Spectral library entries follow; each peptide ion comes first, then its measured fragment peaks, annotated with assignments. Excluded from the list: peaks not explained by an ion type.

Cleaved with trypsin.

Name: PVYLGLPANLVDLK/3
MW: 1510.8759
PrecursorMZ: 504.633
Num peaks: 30
129.101 34 y1-H2O
136.076 12 Imm-Y
197.128 34 b2
200.139 13 int(NL-CO)
228.133 16 int(NL)
242.185 6 y2-H2O
249.160 12 int(YL-CO)
260.196 76 y2
268.166 7 int(GLP)
277.156 10 int(YL)
334.177 27 int(YLG)
357.213 6 y3-H2O
360.191 38 b3
375.224 33 y3
396.226 25 int(LPAN)
442.229 18 int(NLVD)
474.291 42 y4
495.294 7 int(PANLV)
502.303 62 a5
530.297 100 b5
587.376 28 y5
610.322 27 int(PANLVD)
615.388 53 a6
643.380 74 b6
684.395 8 y6-NH3
701.418 83 y6
755.428 12 y7-NH3
772.456 68 y7
852.482 18 y8-NH3
869.508 54 y8
Chance of being right: 99%

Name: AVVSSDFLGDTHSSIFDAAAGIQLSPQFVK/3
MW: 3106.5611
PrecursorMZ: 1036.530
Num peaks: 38
101.071 7 Imm-Q
120.081 16 Imm-F
129.101 10 y1-H2O
143.116 54 a2
147.113 15 y1
171.113 54 b2
226.119 14 int(PQ)
242.149 12 int(IQ)
246.181 7 y2
270.178 20 b3
299.173 7 int(GIQ)
373.188 16 int(PQF)
393.249 14 y3
472.257 11 int(PQFV)
559.278 13 b6
618.362 100 y5
705.394 82 y6
818.483 53 y7
928.528 7 y8-H2O
946.538 63 y8
1059.625 25 y9
1116.647 96 y10
1145.557 10 b23++
1187.680 44 y11
1229.562 15 b12
1258.716 22 y12
1329.743 12 y13
1385.639 10 b14-H2O
1403.655 10 b14
1444.785 10 y14
1516.735 10 b15
1591.856 10 y15
1778.815 18 b17
1831.871 10 b18-H2O
1849.868 25 b18
1902.906 8 b19-H2O
2402.204 10 y23
2838.399 22 y27
Chance of being right: 99%